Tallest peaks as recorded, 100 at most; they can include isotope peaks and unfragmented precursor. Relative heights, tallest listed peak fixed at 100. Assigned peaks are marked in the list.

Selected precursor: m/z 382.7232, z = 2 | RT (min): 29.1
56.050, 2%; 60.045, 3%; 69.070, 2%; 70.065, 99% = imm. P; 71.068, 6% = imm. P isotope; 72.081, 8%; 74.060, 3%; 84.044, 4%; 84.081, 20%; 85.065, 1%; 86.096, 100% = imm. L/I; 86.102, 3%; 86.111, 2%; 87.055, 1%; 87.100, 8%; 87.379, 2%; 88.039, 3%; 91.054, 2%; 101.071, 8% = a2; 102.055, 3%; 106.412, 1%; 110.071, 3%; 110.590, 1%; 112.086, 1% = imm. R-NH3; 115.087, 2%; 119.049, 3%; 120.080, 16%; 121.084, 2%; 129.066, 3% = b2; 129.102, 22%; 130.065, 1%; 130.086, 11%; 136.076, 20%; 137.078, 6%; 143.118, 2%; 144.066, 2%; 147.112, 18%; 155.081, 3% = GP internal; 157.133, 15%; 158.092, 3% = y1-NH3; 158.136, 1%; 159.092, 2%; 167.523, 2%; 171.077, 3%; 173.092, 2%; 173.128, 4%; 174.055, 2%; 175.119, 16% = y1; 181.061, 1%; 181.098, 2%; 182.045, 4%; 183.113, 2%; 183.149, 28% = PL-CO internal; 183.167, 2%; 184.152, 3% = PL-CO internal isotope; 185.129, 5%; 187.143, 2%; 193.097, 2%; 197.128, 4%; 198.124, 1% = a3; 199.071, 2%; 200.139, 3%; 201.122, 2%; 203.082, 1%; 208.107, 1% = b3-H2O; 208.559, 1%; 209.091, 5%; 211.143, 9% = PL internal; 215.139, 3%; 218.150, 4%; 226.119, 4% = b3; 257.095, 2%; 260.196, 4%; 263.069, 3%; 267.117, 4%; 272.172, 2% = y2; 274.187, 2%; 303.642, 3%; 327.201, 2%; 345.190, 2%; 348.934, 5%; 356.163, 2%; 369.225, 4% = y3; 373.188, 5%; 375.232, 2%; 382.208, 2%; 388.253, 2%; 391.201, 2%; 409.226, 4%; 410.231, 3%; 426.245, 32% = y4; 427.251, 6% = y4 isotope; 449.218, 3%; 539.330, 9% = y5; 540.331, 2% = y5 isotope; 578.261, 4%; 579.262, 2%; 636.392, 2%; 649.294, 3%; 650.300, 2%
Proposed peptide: GAPLGPPR [99%]
PTMs: none
Elemental formula: C34H57N11O9
Monoisotopic mass: 763.4341 Da
Error: -2.9 ppm
Cleavages seen: 6 of 7
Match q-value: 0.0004
Protein's organism: Homo sapiens
Precursor neutral mass: 763.432 Da
Order not shown by the fragments: G1-A2

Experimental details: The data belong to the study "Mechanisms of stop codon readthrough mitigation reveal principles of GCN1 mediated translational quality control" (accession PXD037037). Organisms in this study: Caenorhabditis elegans and Homo sapiens. Digest: trypsin. Spectra were acquired by HCD fragmentation; the instrument was Q Exactive HF.